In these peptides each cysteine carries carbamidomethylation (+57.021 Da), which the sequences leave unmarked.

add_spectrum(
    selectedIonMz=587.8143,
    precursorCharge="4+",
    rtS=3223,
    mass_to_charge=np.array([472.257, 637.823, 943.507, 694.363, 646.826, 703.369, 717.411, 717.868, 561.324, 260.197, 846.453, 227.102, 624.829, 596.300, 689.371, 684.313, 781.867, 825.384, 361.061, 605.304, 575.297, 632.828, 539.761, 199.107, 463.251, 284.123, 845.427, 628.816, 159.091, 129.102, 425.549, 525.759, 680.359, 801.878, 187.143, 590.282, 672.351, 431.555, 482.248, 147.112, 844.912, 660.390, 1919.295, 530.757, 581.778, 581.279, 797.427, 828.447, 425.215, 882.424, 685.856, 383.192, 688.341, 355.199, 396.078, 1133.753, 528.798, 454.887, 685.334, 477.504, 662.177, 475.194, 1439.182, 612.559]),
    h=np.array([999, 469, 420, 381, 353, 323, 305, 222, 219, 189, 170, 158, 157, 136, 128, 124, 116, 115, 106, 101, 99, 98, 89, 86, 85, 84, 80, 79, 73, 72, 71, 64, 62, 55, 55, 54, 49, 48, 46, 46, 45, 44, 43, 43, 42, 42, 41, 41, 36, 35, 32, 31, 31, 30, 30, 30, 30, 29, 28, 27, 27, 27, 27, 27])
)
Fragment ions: 147.112 y1; 260.197 y2; 561.324 y5; 660.390 y6; 717.411 y7; 846.453 y8; 943.507 y9; 472.257 y9^2; 528.798 y10^2; 605.304 b5; 539.761 b9^2; 596.300 b10^2; 646.826 b11^2; 431.555 b11^3; 703.369 b12^2; 129.102 y1-H2O; 828.447 y8-H2O; 463.251 y9-H2O^2; 425.215 b4-NH3; 530.757 b9-H2O^2; 637.823 b11-H2O^2; 694.363 b12-H2O^2; 199.107 int PE-CO; 227.102 int PE; 284.123 int PEG; 383.192 int PEGV
Assignment: GRDIYKDETLTIPEGVSVDIK (99%)
Mass error: +0.4 ppm
Bonds covered: 11 of 20
From protein: Large ribosomal subunit protein uL6B (rpl902, O74905)
Taxon: Schizosaccharomyces pombe

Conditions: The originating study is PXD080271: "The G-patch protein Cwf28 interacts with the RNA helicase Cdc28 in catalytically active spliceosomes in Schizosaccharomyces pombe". Taxon: Schizosaccharomyces pombe. Sample conditions: strain: h- cwf28-TAP::KanMX4; genotype: Cwf28 C-terminally TAP-tagged; material: tandem affinity purification eluate from cells; treatment: bait: Cwf28-TAP; medium: YE + 5S, 32 °C; extract: tandem affinity purification, tryptic digest. Digestion enzyme: trypsin. Peptides were fragmented with HCD and the spectra were recorded on LTQ Orbitrap Elite.